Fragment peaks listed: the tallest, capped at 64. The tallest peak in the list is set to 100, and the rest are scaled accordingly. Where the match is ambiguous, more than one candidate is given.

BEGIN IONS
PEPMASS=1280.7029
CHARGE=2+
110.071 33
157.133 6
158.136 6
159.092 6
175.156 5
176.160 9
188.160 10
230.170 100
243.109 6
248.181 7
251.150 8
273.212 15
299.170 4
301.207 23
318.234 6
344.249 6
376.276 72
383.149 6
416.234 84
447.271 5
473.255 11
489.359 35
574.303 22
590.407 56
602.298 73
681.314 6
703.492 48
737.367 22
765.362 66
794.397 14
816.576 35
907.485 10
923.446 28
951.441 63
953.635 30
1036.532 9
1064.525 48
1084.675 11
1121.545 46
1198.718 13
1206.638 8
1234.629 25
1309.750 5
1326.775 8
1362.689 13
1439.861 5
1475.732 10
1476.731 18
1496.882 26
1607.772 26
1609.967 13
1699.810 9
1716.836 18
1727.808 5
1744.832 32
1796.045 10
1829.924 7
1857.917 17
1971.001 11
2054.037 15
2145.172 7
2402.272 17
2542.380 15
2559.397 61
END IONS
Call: [TMT6plex]-ADGEYWLGLQNMHLLTLK[TMT6plex]
Certainty: 0.99
Other possibilities: -
Mods: a TMT 6/10/11-plex tag on the N-terminus and a TMT 6/10/11-plex tag on K18; Matched intensity: 86%; Cleavages seen: 17 of 17; Source protein: Microfibril-associated glycoprotein 4 (MFAP4, P55083); Protein's organism: Homo sapiens; Order taken from the database: none
Peaks accounted for: H immonium (110.071); W immonium (159.092); tag ion (230.170); internal QN (243.109); internal HL (251.150); a1 (273.212); internal GLQ (299.170); b1 (301.207); y1 (376.276); internal NMH (383.149); b2 (416.234); b3 (473.255); y2 (489.359); a4 (574.303); y3 (590.407); b4 (602.298); y4 (703.492); a5 (737.367); b5 (765.362); y5 (816.576); a6 (923.446); b6 (951.441); y6 (953.635); b16²⁺ (1036.532); b7 (1064.525); y7 (1084.675); b8 (1121.545); y8 (1198.718); a9 (1206.638); b9 (1234.629); y9-NH3 (1309.750); y9 (1326.775); b10 (1362.689); y10 (1439.861); b11 (1476.731); y11 (1496.882); b12 (1607.772); y12 (1609.967); a13 (1716.836); b13-NH3 (1727.808); b13 (1744.832); y13 (1796.045); a14 (1829.924); b14 (1857.917); b15 (1971.001); b16-H2O (2054.037); y16 (2145.172)

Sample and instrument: Species sampled: Homo sapiens. Experimental condition: material: esophageal biopsy; multiplexed: Barrett's esophagus, paired adjacent normal and non-Barrett's control biopsies. Protease for the digest: trypsin. The mass spectrometer was Q Exactive HF-X. Fragment m/z values are singly charged equivalents where a charge could be assigned, and as recorded otherwise.